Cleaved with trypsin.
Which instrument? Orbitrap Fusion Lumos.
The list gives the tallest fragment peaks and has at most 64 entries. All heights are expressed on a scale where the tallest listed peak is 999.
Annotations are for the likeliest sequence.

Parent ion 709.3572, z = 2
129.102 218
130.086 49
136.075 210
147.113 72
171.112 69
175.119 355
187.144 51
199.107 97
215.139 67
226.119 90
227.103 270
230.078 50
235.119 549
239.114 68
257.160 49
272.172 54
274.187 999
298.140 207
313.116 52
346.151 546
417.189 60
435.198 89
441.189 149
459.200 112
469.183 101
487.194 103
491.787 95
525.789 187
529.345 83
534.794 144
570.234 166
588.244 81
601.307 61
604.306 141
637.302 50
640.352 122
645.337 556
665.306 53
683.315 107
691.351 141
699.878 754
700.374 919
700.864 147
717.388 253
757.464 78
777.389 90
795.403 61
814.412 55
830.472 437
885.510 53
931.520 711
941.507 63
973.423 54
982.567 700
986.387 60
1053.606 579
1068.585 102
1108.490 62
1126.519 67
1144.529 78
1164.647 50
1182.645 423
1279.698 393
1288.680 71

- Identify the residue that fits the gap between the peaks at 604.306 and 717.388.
  They sit 113.082 apart, and that matches leucine or isoleucine (L/I) (residue mass 113.084).

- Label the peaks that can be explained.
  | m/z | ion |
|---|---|
| 274.19 | y2 |
| 700.37 | y6-NH3 |
| 931.52 | y8 |
| 830.47 | y7 |
| 175.12 | y1 |
| 717.39 | y6 |
| 136.08 | immonium Y |
| 525.79 | y9-H2O 2+ |
| 570.23 | b5-H2O |
| 534.79 | y9 2+ |
| 604.31 | y5 |
| 459.20 | a4 |
| 683.32 | b6-H2O |
| 487.19 | b4 |
| 1068.59 | y9 |
| 469.18 | b4-H2O |
| 588.24 | b5 |
| 1144.53 | b10 |
| 1288.68 | y11 |
| 239.11 | int HT |
| 215.14 | int TL |
| 1126.52 | b10-H2O |
| 814.41 | b7 |
| 187.14 | int TL-CO |
| 257.16 | y2-NH3 |

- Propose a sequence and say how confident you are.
  EGYHTLLNTDVR - 99%

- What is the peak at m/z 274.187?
  It is y2 at m/z 274.187: the last 2 residues (VR), charge 1+.

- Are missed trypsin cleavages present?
  Missed cleavages: none.

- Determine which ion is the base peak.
  That peak, m/z 274.187, is y2: the last 2 residues (VR), charge 1+.